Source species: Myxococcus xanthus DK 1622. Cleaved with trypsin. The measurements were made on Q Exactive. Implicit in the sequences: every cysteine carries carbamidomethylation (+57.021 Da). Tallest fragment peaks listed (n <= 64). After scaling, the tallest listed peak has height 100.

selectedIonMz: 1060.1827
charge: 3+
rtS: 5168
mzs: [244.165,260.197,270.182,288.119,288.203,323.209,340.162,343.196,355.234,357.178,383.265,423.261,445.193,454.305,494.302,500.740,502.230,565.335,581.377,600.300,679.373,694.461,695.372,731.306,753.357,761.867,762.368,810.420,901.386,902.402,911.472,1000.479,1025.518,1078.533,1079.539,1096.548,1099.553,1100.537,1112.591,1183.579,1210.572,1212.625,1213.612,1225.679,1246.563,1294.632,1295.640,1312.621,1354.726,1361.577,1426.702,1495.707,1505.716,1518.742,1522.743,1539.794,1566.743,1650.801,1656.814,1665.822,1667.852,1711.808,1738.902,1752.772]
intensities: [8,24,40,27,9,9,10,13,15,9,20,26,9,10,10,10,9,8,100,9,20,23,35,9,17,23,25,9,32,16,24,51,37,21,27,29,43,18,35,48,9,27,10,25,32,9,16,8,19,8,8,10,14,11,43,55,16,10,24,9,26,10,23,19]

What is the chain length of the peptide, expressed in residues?
29 residues.

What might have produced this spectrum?
WDKDADGIVVLTLDDPNQSANTMNAAYLK
Probability: 0.99

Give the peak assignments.
260.197 [y2]; 423.261 [y3]; 494.302 [y4]; 565.335 [y5]; 679.373 [y6]; 810.420 [y7]; 911.472 [y8]; 1025.518 [y9]; 1096.548 [y10]; 1183.579 [y11]; 1522.743 [y14]; 761.867 [y14(2+)]; 1752.772 [y16]; 731.306 [b6]; 1000.479 [b9]; 500.740 [b9(2+)]; 1099.553 [b10]; 1212.625 [b11]; 1656.814 [b15]; 1078.533 [y10-H2O]; 1079.539 [y10-NH3]; 1294.632 [y12-NH3]; 1505.716 [y14-NH3]; 753.357 [y14-NH3(2+)]; 1295.640 [b12-H2O]; 340.162 [int PNQ]; 357.178 [int ADGI]; 445.193 [int TLDD]; 762.368 [y14(2+) iso1]
Further peaks fit a co-eluting peptide: AVVLAQGQELSTDDLPPVLR (2+), giving 270.182 [b3]; 288.203 [y2]; 383.265 [b4]; 454.305 [b5]; 581.377 [y5]; 694.461 [y6]; 1112.591 [y10]; 1225.679 [y11]; 1354.726 [y12]; 1539.794 [y14]; 1738.902 [y16]